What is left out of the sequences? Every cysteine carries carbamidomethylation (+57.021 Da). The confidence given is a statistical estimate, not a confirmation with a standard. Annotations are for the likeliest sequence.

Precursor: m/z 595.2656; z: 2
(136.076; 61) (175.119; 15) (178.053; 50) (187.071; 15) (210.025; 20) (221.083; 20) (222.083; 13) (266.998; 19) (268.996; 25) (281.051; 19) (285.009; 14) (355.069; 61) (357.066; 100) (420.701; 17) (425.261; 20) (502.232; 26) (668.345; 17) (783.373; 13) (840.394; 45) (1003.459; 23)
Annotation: 175.119 = y1; 425.261 = y3; 668.345 = y5; 783.373 = y6; 840.394 = y7; 420.701 = y7^2; 1003.459 = y8; 502.232 = y8^2; 187.071 = b2; 136.076 = immonium Y
ID: ADYGDQDHLR, 0.99
Molecular formula: C49H72N16O19; Calculated monoisotopic mass: 1188.5160 Da; Precursor mass error: +0.6 ppm; Cleavages seen: 6 of 9; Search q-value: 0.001; Measured neutral mass: 1188.517 Da

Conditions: Experimental condition: material: biological traces on historical clothing; extract: SDS-PAGE single band, trypsin digest. Peptides were produced with trypsin as the protease. Mass spectrometer: Orbitrap Astral.